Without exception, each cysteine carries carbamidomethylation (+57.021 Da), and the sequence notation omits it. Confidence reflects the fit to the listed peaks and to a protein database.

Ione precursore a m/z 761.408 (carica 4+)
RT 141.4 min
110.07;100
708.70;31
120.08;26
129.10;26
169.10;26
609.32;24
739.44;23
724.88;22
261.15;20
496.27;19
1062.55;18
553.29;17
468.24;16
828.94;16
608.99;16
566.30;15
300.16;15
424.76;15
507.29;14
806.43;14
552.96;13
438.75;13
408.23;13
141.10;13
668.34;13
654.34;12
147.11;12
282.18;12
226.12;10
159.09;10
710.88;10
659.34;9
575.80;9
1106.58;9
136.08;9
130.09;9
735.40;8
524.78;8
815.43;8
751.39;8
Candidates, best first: {"LREVLAGHDGTWIAHPAIADIALDVFNK": "very strong"}
Mods: none
Elemental formula: C139H216N38O39
Calculated mass: 3041.6087 Da
Protein: Malate synthase (DASC09_033180, A0AAV5QMI8)
Residues: 363-390
Peaks accounted for:
110.07: imm(H)
708.70: b20 3+
120.08: imm(F)
129.10: y1-H2O
169.10: internal PA
609.32: b17 3+ isotope
739.44: b7
724.88: b13 2+
261.15: y2
496.27: b9 2+
1062.55: b20 2+
553.29: y10 2+
468.24: internal PAIAD
828.94: b15 2+
608.99: b17 3+
566.30: b11-H2O 2+
300.16: internal IAD
507.29: y4
806.43: y7
552.96: b15 3+
438.75: b8 2+
408.23: y3
141.10: internal PA-CO
668.34: b12 2+
147.11: y1
282.18: internal PAI
159.09: imm(W)
659.34: b12-H2O 2+
130.09: y1-NH3
735.40: y6
524.78: b10 2+
751.39: b14-H2O 2+

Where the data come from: Cleavage enzyme: trypsin. Data were collected with HCD fragmentation on Q Exactive.